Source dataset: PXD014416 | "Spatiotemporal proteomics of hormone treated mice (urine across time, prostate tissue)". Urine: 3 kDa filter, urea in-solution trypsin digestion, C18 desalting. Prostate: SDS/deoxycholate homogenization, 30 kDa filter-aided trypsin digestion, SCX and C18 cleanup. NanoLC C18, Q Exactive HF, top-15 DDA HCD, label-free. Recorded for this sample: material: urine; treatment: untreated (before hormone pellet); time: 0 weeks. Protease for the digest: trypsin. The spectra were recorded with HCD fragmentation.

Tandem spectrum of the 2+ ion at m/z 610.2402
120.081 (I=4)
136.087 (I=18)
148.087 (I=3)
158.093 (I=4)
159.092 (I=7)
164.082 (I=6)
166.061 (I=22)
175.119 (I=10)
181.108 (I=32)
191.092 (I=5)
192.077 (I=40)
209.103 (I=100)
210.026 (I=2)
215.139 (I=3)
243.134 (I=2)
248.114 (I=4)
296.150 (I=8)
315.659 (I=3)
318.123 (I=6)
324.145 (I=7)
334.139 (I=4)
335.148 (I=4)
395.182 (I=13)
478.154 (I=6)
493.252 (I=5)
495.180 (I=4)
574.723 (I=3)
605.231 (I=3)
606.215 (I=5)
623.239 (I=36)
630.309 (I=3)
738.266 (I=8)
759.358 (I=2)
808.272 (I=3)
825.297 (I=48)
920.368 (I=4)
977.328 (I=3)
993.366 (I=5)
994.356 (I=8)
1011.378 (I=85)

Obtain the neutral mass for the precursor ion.
Computed: 1218.466 Da. Method: (m/z − 1.00728) × 2.

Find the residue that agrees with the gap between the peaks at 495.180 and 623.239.
Observed 128.059, residue mass 128.059, matched to glutamine (Q).

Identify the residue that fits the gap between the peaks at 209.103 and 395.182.
Delta = 186.079; match: tryptophan (W) (residue mass 186.079).

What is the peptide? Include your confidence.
{"AHWSDQC(cam)C(cam)R": "very strong, 99%"}

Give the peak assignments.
{"y1-NH3": 158.09, "W immonium": 159.09, "y1": 175.12, "a2": 181.11, "b2-H2O": 191.09, "b2": 209.10, "internal HW-CO": 296.15, "y2-NH3": 318.12, "internal HW": 324.15, "y2": 335.15, "b3": 395.18, "y3-NH3": 478.15, "y3": 495.18, "y8²⁺": 574.72, "y4-H2O": 605.23, "y4-NH3": 606.22, "y4": 623.24, "y5": 738.27, "y6-NH3": 808.27, "y6": 825.30, "y7-H2O": 993.37, "y7-NH3": 994.36, "y7": 1011.38}

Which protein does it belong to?
Uromodulin (Umod, Q91X17), residues 250 to 258.

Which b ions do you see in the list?
b2 and b3.

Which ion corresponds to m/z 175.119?
m/z 175.119 represents y1, namely the last residue (R), charge 1+.